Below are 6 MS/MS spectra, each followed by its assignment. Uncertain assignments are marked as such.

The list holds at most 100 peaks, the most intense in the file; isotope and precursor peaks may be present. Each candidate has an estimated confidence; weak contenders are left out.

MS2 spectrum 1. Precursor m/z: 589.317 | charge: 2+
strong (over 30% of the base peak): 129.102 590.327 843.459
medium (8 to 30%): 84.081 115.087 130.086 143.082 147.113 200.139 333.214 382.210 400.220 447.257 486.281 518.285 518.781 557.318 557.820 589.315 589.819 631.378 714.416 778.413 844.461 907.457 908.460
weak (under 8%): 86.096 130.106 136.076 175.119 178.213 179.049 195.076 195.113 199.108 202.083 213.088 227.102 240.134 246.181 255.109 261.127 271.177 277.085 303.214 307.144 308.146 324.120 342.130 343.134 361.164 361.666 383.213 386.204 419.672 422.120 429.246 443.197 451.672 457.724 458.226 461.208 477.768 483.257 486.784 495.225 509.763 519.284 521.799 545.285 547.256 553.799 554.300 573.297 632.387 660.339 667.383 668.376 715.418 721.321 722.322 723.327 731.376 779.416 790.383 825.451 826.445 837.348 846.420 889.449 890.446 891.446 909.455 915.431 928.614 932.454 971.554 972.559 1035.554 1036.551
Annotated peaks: y1 = 147.113 | y2 = 246.181 | y3 = 333.214 | y4 = 447.257 | y6 = 631.378 | y7 = 778.413 | y8 = 907.457 | y9 = 1035.554 | y10 2+ = 553.799 | b2 = 143.082 | b3 = 271.177 | b4 = 400.220 | b5 = 547.256 | b6 = 660.339 | b7 = 731.376 | b9 = 932.454 | y1-H2O = 129.102 | y1-NH3 = 130.086 | y4-H2O = 429.246 | y7-CH4SO = 714.416 | y8-CH4SO = 843.459 | y8-H2O = 889.449 | y9-CH4SO = 971.554 | y9-NH3 2+ = 509.763 | y10-CH4SO 2+ = 521.799 | y10-NH3 2+ = 545.285 | b4-H2O = 382.210 | b5-CH4SO = 483.257 | b7-CH4SO = 667.383 | b9-NH3 = 915.431 | b9-H2O 2+ = 457.724 | a2 = 115.087 | prec-CH4SO 2+ = 557.318 | prec 2+ = 589.315 | int LANS = 386.204 | int EM(ox)LA = 461.208 | immonium K-NH3 = 84.081 | immonium L/I = 86.096 | y1-H2O isotope = 130.106 | b4-H2O isotope = 383.213 | b9-H2O 2+ isotope = 458.226 | y10 2+ isotope = 554.300 | prec-CH4SO 2+ isotope = 557.820 | prec 2+ isotope = 589.819 | y6 isotope = 632.387 | y7-CH4SO isotope = 715.418 | y7 isotope = 779.416 | y8-CH4SO isotope = 844.461 | y8-H2O isotope = 890.446 | y8-H2O 2nd isotope = 891.446 | y8 isotope = 908.460 | y8 2nd isotope = 909.455 | y9-CH4SO isotope = 972.559 | y9 isotope = 1036.551
First choice: AAKEM(ox)LANSVK 0.99

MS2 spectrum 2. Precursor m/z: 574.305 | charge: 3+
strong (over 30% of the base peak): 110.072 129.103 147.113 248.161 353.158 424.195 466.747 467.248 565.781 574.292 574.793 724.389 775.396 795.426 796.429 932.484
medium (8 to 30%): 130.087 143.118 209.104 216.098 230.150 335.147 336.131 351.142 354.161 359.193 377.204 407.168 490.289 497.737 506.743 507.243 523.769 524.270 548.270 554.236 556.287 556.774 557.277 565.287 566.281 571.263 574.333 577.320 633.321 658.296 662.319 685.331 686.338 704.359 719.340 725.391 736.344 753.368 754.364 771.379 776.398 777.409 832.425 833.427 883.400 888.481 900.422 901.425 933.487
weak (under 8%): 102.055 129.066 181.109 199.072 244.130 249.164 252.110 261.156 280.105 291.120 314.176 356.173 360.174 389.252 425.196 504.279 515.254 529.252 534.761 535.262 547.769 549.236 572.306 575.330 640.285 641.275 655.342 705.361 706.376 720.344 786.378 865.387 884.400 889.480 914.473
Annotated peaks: y1 = 147.113 | y2 = 261.156 | y3 = 389.252 | y4 = 504.279 | y5 = 633.321 | y6 = 704.359 | y7 = 775.396 | y8 = 888.481 | b6 = 572.306 | b7 = 719.340 | b7 2+ = 360.174 | b8 = 832.425 | y1-H2O = 129.103 | y1-NH3 = 130.087 | y2-NH3 = 244.130 | b7-CH4SO = 655.342 | a2 = 143.118 | immonium E = 102.055 | y6 isotope = 705.361 | y6 2nd isotope = 706.376 | b7 isotope = 720.344 | y7 isotope = 776.398 | y7 2nd isotope = 777.409 | b8 isotope = 833.427 | y8 isotope = 889.480
First choice: GIKSEGM(ox)LIAAEDKNK as its M+1 isotope 0.99

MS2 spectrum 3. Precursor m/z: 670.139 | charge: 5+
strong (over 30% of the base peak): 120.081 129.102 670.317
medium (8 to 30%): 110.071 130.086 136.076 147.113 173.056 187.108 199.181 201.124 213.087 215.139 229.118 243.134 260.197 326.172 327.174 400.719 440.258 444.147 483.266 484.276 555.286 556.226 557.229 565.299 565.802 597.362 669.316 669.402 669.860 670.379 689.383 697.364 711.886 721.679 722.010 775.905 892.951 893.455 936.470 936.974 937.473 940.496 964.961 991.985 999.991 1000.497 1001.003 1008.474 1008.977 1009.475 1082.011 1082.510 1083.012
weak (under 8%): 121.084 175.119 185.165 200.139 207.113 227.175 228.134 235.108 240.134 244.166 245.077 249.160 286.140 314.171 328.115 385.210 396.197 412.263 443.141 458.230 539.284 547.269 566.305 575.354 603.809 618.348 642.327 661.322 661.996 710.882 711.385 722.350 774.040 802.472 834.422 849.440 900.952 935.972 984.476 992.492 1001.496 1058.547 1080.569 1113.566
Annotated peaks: nothing assigned
First choice: unidentified

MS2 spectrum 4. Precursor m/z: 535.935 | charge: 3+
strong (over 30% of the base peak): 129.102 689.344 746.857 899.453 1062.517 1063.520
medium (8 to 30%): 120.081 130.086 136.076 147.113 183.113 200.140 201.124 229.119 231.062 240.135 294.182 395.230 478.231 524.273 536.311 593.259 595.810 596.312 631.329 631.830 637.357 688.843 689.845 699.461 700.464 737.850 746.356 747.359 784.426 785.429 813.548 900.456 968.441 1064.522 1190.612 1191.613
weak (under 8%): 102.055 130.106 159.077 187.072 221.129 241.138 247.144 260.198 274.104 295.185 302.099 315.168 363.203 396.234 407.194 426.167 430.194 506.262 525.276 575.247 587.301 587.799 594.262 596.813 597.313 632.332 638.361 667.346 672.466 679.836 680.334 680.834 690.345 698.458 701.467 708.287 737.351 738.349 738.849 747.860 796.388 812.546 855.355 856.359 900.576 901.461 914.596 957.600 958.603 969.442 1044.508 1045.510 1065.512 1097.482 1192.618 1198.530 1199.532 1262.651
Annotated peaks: y1 = 147.113 | y2 = 294.182 | y3 = 395.230 | y4 = 524.273 | y5 = 637.357 | y6 = 784.426 | y7 = 899.453 | y8 = 1062.517 | y9 = 1190.612 | y9 2+ = 595.810 | y10 2+ = 631.329 | y11 2+ = 688.843 | y12 2+ = 746.356 | b2 = 229.119 | b8 = 968.441 | y1-H2O = 129.102 | y1-NH3 = 130.086 | y4-H2O = 506.262 | y8-H2O = 1044.508 | y9-NH3 2+ = 587.301 | y11-H2O 2+ = 679.836 | y11-NH3 2+ = 680.334 | y12-H2O 2+ = 737.351 | a2 = 201.124 | int N(deam)A-CO = 159.077 | int N(deam)A = 187.072 | int AK = 200.140 | int DN(deam) = 231.062 | int DN(deam)A = 302.099 | int N(deam)AK = 315.168 | int AKY = 363.203 | int KYD = 407.194 | int YDF = 426.167 | int DN(deam)AK = 430.194 | int N(deam)AKY = 478.231 | immonium E = 102.055 | immonium F = 120.081 | immonium Y = 136.076 | y1-H2O isotope = 130.106 | y2 isotope = 295.185 | y3 isotope = 396.234 | y4 isotope = 525.276 | y9-NH3 2+ isotope = 587.799 | y9 2+ isotope = 596.312 | y9 2+ 2nd isotope = 596.813 | y9 2+ 3rd isotope = 597.313 | y10 2+ isotope = 631.830 | y10 2+ 2nd isotope = 632.332 | y5 isotope = 638.361 | y11-NH3 2+ isotope = 680.834 | y11 2+ isotope = 689.344 | y11 2+ 2nd isotope = 689.845 | y11 2+ 3rd isotope = 690.345 | y12-H2O 2+ isotope = 737.850 | y12-H2O 2+ 2nd isotope = 738.349 | y12-H2O 2+ 3rd isotope = 738.849 | y12 2+ isotope = 746.857 | y12 2+ 2nd isotope = 747.359 | y12 2+ 3rd isotope = 747.860 | y6 isotope = 785.429 | y7 isotope = 900.456 | y7 2nd isotope = 901.461 | b8 isotope = 969.442 | y8-H2O isotope = 1045.510 | y8 isotope = 1063.520 | y8 2nd isotope = 1064.522 | y8 3rd isotope = 1065.512 | y9 isotope = 1191.613 | y9 2nd isotope = 1192.618
First choice: IDN(deam)AKYDFLETFK as its M+1 isotope 0.99

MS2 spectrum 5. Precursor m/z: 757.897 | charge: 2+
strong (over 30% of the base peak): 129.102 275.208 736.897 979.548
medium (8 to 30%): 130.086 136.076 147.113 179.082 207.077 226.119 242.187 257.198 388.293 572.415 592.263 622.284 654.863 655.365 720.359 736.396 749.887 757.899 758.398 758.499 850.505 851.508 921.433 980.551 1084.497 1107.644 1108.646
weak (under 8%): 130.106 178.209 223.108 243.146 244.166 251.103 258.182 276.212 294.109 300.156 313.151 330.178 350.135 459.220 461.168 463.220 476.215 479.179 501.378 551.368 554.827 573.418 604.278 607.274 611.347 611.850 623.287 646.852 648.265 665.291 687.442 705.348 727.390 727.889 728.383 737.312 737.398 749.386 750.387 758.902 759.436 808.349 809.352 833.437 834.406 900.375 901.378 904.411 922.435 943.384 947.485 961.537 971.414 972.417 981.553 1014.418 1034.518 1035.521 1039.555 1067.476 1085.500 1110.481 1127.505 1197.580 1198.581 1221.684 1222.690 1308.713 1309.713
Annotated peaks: y1 = 147.113 | y2 = 275.208 | y3 = 388.293 | y4 = 501.378 | y5 = 572.415 | y6 = 687.442 | y7 = 850.505 | y8 = 979.548 | y9 = 1107.644 | y10 = 1221.684 | y10 2+ = 611.347 | y11 = 1308.713 | y11 2+ = 654.863 | y1-H2O = 129.102 | y1-NH3 = 130.086 | y2-H2O = 257.198 | y2-NH3 = 258.182 | y8-H2O = 961.537 | int DAL = 300.156 | int SNK = 330.178 | int YDA = 350.135 | int SNKE = 459.220 | int YDAL = 463.220 | int EYDA = 479.179 | immonium Y = 136.076 | y1-H2O isotope = 130.106 | y2 isotope = 276.212 | y5 isotope = 573.418 | y10 2+ isotope = 611.850 | y11 2+ isotope = 655.365 | y7 isotope = 851.508 | y8 isotope = 980.551 | y8 2nd isotope = 981.553 | y9 isotope = 1108.646 | y10 isotope = 1222.690 | y11 isotope = 1309.713
First choice: (ac)-YSNKEYDALIKK as its M+1 isotope 0.55; or (ac)-YSN(deam)KEYDALIKK 0.45
A deamidated peptide is hard to tell from a heavier isotope of the unmodified one.

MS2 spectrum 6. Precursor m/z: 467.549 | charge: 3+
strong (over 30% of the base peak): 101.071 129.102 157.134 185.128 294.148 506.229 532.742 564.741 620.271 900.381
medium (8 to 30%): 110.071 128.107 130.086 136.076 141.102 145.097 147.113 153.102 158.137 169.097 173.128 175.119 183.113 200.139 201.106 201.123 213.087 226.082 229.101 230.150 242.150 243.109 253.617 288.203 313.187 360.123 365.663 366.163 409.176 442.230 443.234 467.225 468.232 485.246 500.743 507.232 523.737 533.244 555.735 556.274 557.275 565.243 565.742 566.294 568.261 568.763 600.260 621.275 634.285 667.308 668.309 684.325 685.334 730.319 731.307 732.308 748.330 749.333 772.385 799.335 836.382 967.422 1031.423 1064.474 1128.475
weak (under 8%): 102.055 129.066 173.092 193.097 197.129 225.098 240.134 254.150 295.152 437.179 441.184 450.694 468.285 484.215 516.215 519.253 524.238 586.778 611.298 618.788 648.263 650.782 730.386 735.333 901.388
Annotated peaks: y1 = 147.113 | y2 = 294.148 | y3 = 441.184 | y6 = 799.335 | y7 = 900.381 | y7 2+ = 450.694 | y8 = 1031.423 | y8 2+ = 516.215 | y9 = 1128.475 | y9 2+ = 564.741 | y10 2+ = 600.260 | y11 2+ = 650.782 | b2 = 201.123 | y1-H2O = 129.102 | y1-NH3 = 130.086 | y2-CH4SO = 230.150 | y6-CH4SO = 735.333 | y7-CH4SO = 836.382 | y8-CH4SO = 967.422 | y8-CH4SO 2+ = 484.215 | y9-CH4SO = 1064.474 | y9-CH4SO 2+ = 532.742 | y9-H2O 2+ = 555.735 | y10-CH4SO 2+ = 568.261 | y11-CH4SO 2+ = 618.788 | b2-H2O = 183.113 | b3-H2O = 254.150 | a2 = 173.128 | y2 isotope = 295.152 | y9-CH4SO 2+ isotope = 533.244 | y9 2+ isotope = 565.243 | y9 2+ 2nd isotope = 565.742 | y10-CH4SO 2+ isotope = 568.763 | y7 isotope = 901.388
First choice: VTAPMTDKDM(ox)M(ox)K as its M+1 isotope 0.99

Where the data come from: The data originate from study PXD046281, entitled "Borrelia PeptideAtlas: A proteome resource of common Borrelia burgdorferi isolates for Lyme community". The sample originates from Borreliella burgdorferi.